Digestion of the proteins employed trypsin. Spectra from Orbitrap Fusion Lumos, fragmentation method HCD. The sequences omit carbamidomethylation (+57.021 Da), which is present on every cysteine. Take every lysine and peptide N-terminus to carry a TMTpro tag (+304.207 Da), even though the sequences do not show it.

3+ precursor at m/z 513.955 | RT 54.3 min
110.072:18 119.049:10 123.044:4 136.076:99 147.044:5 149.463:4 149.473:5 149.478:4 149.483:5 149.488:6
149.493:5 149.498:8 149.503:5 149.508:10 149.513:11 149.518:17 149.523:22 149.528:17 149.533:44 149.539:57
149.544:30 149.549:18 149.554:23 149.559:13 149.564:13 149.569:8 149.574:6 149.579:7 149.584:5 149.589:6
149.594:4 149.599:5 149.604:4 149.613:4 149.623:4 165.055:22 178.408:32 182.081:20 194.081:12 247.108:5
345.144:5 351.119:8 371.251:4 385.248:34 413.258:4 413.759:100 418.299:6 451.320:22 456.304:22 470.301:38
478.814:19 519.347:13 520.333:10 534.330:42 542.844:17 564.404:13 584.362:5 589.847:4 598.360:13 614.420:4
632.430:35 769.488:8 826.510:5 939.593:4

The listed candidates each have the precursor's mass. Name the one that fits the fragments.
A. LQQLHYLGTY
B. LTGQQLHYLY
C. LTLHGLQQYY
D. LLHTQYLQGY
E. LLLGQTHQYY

C, i.e. LTLHGLQQYY. Count the b and y ions that match: 2 for A, 3 for B, 13 for C, 4 for D and 5 for E.

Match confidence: 0.99
Fragment assignments:
ion	m/z
b5²⁺	413.759
Y immonium	136.076
b7²⁺	534.330
b6²⁺	470.301
b3	632.430
b4²⁺	385.248
y1	182.081
H immonium	110.072
b8²⁺	598.360
b2	519.347
b4	769.488
b1	418.299
b5	826.510
y2	345.144
b6	939.593
b8-NH3²⁺	589.847
b3-H2O	614.420